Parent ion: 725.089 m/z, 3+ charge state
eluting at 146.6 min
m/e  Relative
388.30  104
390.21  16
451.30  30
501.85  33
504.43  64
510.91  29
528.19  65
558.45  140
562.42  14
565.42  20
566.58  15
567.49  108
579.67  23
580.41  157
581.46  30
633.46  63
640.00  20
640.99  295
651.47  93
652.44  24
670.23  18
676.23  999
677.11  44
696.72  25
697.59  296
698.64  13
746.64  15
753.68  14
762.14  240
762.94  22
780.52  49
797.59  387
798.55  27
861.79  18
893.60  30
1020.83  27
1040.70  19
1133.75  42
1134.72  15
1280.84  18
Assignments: {"501.85": "b6-H2O++", "510.91": "b6++", "558.45": "b7-H2O++", "565.42": "b2", "567.49": "b7++", "580.41": "y2", "581.46": "y2 13C", "633.46": "y3-H2O", "640.99": "b8++", "651.47": "y3", "652.44": "y3 13C", "697.59": "b9++", "762.14": "b10++", "780.52": "y4", "797.59": "b11++", "893.60": "y5", "1020.83": "b6", "1040.70": "y6", "1133.75": "b7", "1134.72": "b7 13C", "1280.84": "b8"}
Sequence: [+304.2071]-LFPQETLFLEAK[+304.2071]E (prob. 0.99)
Molecular formula: C90[13C]14H163N17[15N]4O28
Share of listed intensity explained: 58%
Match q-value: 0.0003
Protein match: FAS-associated factor 1 (FAF1, Q9UNN5)
Species: Homo sapiens
Order not fixed by the main ion series: L1-F2, P3-T6, K12-E13

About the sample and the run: Organism: Homo sapiens. Experimental condition: strain: Ramos; material: cells. The peptides result from digestion with trypsin. Precursor fragmentation: CID. Fragment masses are of low resolution, good to about 0.5 m/z.